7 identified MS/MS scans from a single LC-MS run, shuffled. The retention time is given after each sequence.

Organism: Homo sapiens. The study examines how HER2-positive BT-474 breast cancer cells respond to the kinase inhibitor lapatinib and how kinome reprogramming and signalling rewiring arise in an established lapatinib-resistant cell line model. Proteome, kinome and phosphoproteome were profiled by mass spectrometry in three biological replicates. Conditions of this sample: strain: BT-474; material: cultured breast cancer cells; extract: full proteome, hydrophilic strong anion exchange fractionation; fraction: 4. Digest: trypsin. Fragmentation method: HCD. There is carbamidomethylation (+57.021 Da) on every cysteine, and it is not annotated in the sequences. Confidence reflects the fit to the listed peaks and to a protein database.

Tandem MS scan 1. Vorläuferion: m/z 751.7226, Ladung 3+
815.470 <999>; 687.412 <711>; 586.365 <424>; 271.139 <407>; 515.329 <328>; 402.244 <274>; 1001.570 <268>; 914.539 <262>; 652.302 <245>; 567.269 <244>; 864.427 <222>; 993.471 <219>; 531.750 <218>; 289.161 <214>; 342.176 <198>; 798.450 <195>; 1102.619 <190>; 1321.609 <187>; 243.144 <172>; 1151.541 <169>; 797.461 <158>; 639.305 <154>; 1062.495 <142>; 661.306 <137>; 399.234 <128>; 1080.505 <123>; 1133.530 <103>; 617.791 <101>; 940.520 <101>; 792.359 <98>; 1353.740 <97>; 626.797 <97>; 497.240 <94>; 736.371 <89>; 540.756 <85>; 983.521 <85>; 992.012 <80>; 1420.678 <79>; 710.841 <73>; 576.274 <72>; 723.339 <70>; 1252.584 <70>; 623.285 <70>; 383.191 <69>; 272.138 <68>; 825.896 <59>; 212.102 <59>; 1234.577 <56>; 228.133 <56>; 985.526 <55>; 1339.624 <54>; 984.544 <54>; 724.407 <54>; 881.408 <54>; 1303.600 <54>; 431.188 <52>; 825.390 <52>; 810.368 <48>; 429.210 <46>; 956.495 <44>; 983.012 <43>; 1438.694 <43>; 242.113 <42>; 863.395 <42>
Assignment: (+43.01)-GAVASGHLQESATSVQTALLNR (0.99)
Fragment assignments: 815.470 [y7]; 687.412 [y6]; 586.365 [y5]; 271.139 [b3]; 515.329 [y4]; 402.244 [y3]; 1001.570 [y9]; 914.539 [y8]; 567.269 [b12-H2O^2+]; 864.427 [b9]; 993.471 [b10]; 531.750 [b11-H2O^2+]; 289.161 [y2]; 342.176 [b4]; 798.450 [y7-NH3]; 1102.619 [y10]; 1321.609 [b14-H2O]; 243.144 [a3]; 1151.541 [b12]; 797.461 [y7-H2O]; 1062.495 [b11-H2O]; 661.306 [b14-H2O^2+]; 399.234 [y7-H2O^2+]; 1080.505 [b11]; 1133.530 [b12-H2O]; 617.791 [b13-H2O^2+]; 626.797 [b13^2+]; 497.240 [b10^2+]; 736.371 [b8]; 540.756 [b11^2+]; 992.012 [y19^2+]; 1420.678 [b15-H2O]; 710.841 [b15-H2O^2+]; 576.274 [b12^2+]; 1252.584 [b13]; 623.285 [b7]; 272.138 [y2-NH3]; 825.896 [b17-H2O^2+ iso1]; 1234.577 [b13-H2O]; 228.133 [internal VQ]; 1339.624 [b14]; 984.544 [y9-NH3]; 825.390 [b17-H2O^2+]; 429.210 [b5]; 956.495 [y18^2+]; 1438.694 [b15]
Elution time: 54.9 minutes

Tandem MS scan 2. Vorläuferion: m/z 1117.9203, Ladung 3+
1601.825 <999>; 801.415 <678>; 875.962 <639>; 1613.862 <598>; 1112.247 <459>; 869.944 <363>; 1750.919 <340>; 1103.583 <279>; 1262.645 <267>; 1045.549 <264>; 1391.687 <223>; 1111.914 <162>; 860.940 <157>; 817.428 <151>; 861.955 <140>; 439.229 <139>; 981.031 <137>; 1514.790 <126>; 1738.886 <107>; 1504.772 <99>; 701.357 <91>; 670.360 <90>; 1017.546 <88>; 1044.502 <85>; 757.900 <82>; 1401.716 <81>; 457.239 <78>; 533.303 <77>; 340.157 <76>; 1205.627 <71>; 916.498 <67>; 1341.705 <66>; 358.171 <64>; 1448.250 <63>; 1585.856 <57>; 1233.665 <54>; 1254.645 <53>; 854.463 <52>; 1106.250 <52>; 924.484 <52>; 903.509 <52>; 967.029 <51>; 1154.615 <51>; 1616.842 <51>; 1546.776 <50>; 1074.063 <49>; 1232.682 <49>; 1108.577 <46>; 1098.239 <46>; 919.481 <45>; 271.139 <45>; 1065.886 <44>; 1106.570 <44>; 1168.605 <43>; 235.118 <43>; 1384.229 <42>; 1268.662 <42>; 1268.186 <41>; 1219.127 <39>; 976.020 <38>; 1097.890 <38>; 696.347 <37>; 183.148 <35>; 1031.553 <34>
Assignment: (+43.01)-LNSVQSSERPLFLVHPIEGSTTVFHSLASR (0.99)
Fragment assignments: 1601.825 [y15]; 801.415 [y15^2+]; 875.962 [b15^2+]; 1613.862 [b14]; 1112.247 [precursor-NH3^3+]; 869.944 [y16^2+]; 1750.919 [b15]; 1262.645 [y12]; 1045.549 [b18^2+]; 1391.687 [y13]; 1111.914 [precursor-H2O^3+]; 860.940 [y16-H2O^2+]; 817.428 [y7]; 439.229 [b4-H2O]; 981.031 [b17^2+]; 1514.790 [b13]; 1738.886 [y16]; 1504.772 [y14]; 701.357 [b12^2+]; 670.360 [y6]; 1017.546 [y9]; 1044.502 [b9]; 757.900 [b13^2+]; 1401.716 [b12]; 457.239 [b4]; 533.303 [y5]; 340.157 [b3-H2O]; 1205.627 [y11]; 916.498 [y8]; 1341.705 [b24^2+]; 358.171 [b3]; 1448.250 [y26^2+]; 1585.856 [a14]; 1254.645 [b11]; 924.484 [b16^2+]; 1154.615 [y21^2+]; 1074.063 [b19^2+]; 1232.682 [y22^2+]; 1108.577 [b20-H2O^2+]; 919.481 [y17^2+]; 271.139 [b2]; 1065.886 [y29^3+]; 235.118 [internal HP]; 1384.229 [y25^2+]; 976.020 [y18^2+]; 696.347 [y13^2+]
Elution time: 68.7 minutes

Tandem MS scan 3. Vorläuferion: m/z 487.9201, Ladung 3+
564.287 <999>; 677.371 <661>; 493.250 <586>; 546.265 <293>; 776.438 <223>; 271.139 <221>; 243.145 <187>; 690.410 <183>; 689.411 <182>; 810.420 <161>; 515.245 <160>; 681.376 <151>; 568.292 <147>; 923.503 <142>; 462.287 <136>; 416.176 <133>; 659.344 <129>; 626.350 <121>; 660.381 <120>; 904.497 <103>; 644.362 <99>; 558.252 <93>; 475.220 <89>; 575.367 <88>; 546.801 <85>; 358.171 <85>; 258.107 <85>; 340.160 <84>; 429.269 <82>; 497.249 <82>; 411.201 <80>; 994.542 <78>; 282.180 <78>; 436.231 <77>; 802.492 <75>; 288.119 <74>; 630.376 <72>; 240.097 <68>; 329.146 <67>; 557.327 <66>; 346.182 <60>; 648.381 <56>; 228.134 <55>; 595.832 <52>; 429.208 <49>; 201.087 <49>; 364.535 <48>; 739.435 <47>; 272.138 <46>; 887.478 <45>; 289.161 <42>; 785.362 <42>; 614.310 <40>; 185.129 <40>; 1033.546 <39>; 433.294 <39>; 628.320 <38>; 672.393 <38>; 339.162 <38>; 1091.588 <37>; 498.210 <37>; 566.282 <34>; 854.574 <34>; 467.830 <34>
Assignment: (+43.01)-GAVSAEQVIAGFNR (0.99)
Fragment assignments: 564.287 [y5]; 677.371 [y6]; 493.250 [y4]; 776.438 [y7]; 271.139 [b3]; 243.145 [a3]; 416.176 [internal SAEQ]; 904.497 [y8]; 558.252 [b6]; 358.171 [b4]; 258.107 [internal EQ]; 340.160 [b4-H2O]; 411.201 [b5-H2O]; 436.231 [y3]; 288.119 [internal SAE]; 240.097 [internal EQ-H2O]; 329.146 [internal AEQ]; 228.134 [internal QV]; 429.208 [b5]; 201.087 [internal AE]; 272.138 [y2-NH3]; 887.478 [y8-NH3]; 289.161 [y2]; 185.129 [internal IA]; 1033.546 [y9]
Elution time: 65.6 minutes

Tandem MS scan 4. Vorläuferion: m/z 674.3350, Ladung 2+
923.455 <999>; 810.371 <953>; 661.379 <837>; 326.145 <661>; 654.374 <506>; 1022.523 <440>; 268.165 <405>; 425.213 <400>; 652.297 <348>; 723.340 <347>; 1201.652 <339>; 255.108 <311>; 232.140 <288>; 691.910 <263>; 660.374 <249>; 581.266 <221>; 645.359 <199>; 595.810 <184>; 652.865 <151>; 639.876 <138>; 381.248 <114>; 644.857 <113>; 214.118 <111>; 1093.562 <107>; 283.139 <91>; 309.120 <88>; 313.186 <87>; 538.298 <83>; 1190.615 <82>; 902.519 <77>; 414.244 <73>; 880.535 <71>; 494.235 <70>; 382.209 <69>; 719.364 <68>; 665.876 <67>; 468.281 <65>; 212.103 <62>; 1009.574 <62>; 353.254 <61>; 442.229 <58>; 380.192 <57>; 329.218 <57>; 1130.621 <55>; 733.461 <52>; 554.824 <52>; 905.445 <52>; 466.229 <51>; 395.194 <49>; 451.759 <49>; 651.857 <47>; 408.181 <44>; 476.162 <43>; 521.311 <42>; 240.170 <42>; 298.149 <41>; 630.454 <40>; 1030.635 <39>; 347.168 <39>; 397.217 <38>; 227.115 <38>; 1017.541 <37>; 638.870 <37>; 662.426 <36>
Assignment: (+43.01)-NPAVLSAASFDGR (0.99)
Fragment assignments: 923.455 [y9]; 810.371 [y8]; 326.145 [b3]; 1022.523 [y10]; 268.165 [internal PAV]; 425.213 [b4]; 652.297 [y6]; 723.340 [y7]; 255.108 [b2]; 232.140 [y2]; 581.266 [y5]; 595.810 [y12^2+]; 381.248 [internal PAVL]; 1093.562 [y11]; 309.120 [b3-NH3]; 538.298 [b5]; 1190.615 [y12]; 494.235 [y4]; 468.281 [internal PAVLS]; 905.445 [y9-H2O]; 298.149 [a3]; 347.168 [y3]; 397.217 [a4]; 227.115 [a2]
Elution time: 54.5 minutes

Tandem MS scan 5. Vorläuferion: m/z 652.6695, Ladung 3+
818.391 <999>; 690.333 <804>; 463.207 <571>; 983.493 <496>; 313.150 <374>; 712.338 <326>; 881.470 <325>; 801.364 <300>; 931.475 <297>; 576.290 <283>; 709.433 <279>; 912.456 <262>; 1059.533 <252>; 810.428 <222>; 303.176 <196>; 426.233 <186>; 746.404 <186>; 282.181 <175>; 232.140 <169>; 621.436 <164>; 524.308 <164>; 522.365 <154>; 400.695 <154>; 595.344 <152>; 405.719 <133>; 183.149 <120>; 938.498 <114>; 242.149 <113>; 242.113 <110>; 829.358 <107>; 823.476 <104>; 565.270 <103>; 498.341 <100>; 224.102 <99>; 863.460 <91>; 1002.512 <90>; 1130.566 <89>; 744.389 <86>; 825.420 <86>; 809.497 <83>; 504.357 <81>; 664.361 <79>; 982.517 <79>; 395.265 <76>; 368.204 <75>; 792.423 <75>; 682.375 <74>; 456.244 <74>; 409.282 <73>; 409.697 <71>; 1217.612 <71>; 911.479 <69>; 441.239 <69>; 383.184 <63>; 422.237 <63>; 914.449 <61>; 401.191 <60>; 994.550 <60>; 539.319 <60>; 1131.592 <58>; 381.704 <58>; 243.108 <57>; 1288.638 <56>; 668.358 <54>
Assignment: (+43.01)-TPAILEASAGAIQNLCAGR (0.99)
Fragment assignments: 818.391 [y7]; 690.333 [y6]; 463.207 [y4]; 313.150 [b3]; 801.364 [y7-NH3]; 931.475 [y8]; 576.290 [y5]; 1059.533 [y10]; 303.176 [y3]; 426.233 [b4]; 282.181 [internal PAI]; 232.140 [y2]; 524.308 [internal PAILE]; 595.344 [internal PAILEA]; 242.149 [internal IQ]; 242.113 [b2]; 224.102 [b2-H2O]; 1002.512 [y9]; 1130.566 [y11]; 395.265 [internal PAIL]; 409.697 [y7^2+]; 1217.612 [y12]; 914.449 [y8-NH3]; 539.319 [b5]; 243.108 [internal QN]; 1288.638 [y13]; 668.358 [b6]
Elution time: 78.4 minutes

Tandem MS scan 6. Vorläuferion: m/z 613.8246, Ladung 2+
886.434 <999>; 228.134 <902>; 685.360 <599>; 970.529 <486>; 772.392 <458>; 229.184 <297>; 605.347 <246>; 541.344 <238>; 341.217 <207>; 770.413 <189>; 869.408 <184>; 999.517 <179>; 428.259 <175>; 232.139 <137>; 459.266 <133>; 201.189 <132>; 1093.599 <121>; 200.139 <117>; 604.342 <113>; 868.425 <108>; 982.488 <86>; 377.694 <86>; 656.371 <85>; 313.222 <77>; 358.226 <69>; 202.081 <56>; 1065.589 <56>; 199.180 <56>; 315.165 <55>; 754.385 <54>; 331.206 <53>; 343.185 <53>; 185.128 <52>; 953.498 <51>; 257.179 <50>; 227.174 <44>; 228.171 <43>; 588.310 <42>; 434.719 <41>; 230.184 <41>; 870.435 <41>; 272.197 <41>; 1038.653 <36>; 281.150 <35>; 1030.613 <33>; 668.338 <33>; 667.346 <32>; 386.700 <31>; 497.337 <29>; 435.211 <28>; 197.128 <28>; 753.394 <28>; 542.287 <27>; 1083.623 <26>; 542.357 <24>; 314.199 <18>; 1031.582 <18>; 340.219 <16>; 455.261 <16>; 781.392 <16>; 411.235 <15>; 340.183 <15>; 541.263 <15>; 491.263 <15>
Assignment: (+43.01)-ALINSPEGAVGR (0.99)
Fragment assignments: 886.434 [y9]; 228.134 [b2]; 685.360 [y7]; 772.392 [y8]; 341.217 [b3]; 869.408 [y9-NH3]; 999.517 [y10]; 232.139 [y2]; 459.266 [y5]; 200.139 [a2]; 868.425 [y9-H2O]; 982.488 [y10-NH3]; 377.694 [y8-H2O^2+]; 313.222 [a3]; 202.081 [internal NS]; 199.180 [internal LI-CO]; 315.165 [internal INS]; 754.385 [y8-H2O]; 331.206 [y3]; 343.185 [y7^2+]; 227.174 [internal LI]; 588.310 [y6]; 434.719 [y9-H2O^2+]; 668.338 [y7-NH3]; 667.346 [y7-H2O]; 386.700 [y8^2+]; 435.211 [y9-NH3^2+]; 542.287 [b5]; 455.261 [b4]
Elution time: 43.8 minutes

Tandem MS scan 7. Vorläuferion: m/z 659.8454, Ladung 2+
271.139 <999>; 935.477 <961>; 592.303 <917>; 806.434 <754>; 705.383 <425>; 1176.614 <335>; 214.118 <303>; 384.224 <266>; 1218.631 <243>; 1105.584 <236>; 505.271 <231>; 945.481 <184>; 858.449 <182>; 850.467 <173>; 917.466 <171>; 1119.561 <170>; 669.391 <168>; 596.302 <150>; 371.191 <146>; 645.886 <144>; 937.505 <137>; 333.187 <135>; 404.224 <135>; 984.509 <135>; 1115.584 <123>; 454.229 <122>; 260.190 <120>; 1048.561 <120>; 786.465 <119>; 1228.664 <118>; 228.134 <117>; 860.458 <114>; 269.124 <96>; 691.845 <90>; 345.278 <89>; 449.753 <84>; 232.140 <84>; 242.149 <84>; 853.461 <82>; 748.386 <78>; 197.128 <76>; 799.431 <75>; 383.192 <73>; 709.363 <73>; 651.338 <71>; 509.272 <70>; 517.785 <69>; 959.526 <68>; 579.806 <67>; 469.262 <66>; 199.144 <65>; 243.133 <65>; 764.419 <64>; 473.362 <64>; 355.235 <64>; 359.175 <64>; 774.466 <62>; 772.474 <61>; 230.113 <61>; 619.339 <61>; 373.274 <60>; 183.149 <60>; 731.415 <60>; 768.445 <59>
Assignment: (+43.01)-VAGLETISTATGR (0.90)
Fragment assignments: 271.139 [b3]; 935.477 [y9]; 592.303 [y6]; 806.434 [y8]; 705.383 [y7]; 1176.614 [y12]; 214.118 [b2]; 384.224 [b4]; 1105.584 [y11]; 505.271 [y5]; 917.466 [y9-H2O]; 596.302 [b6-H2O]; 371.191 [internal AGLE]; 333.187 [y3]; 404.224 [y4]; 1048.561 [y10]; 232.140 [y2]; 242.149 [internal AGL]; 651.338 [precursor-NH3^2+]; 579.806 [y12-H2O^2+]; 243.133 [internal LE]; 230.113 [internal ATG]
Elution time: 55.4 minutes